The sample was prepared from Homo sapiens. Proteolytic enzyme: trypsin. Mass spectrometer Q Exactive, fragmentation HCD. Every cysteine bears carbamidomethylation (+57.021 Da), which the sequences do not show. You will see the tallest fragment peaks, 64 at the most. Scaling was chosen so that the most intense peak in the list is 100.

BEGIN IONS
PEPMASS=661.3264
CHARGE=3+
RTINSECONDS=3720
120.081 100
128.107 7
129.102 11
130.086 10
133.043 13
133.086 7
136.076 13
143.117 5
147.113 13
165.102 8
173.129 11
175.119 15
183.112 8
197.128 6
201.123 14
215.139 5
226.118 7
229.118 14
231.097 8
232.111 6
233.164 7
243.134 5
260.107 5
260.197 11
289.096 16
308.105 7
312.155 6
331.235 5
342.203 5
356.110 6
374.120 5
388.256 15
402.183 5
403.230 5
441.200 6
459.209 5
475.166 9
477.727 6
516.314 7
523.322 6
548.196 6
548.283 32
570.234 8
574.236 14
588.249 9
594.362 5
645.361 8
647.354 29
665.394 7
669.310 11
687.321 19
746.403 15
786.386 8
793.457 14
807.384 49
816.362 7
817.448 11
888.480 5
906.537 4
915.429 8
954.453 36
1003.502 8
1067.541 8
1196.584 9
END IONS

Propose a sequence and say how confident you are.
VTEEDIVELFCVCGALK (high, 99%)

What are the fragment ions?
imm. F 120.081
y7 807.384
y8 954.453
y5 548.283
y6 647.354
b6 687.321
CGA internal 289.096
y4 388.256
DI internal 229.118
b2 201.123
b5 574.236
y1 147.113
imm. C(cam) 133.043
y2 260.197
b6-18 669.310
y1-18 129.102
a2 173.129
y1-17 130.086
TEED internal 475.166
y10 1196.584
b8 915.429
TE internal 231.097
y9 1067.541
b2-18 183.112
b7 786.386
FC internal 308.105
b3-18 312.155
EED-18 internal 356.110
CV-28 internal 232.111
y8^2 477.727
b4-18 441.200
EL-28 internal 215.139
EED internal 374.120
CV internal 260.107
EL internal 243.134
CGAL internal 402.183
y3 331.235
b4 459.209
IVE internal 342.203
Apparently also in the isolation window: APGALLAAAGLADAATEIVER, charge 3, m/z 660.70; its peaks: y1 175.119, b3 226.118, y3 403.230, y4 516.314, b6 523.322, b7 594.362, y5 645.361, b8 665.394, y6 746.403, b10 793.457, y8 888.480, b11 906.537, y9 1003.502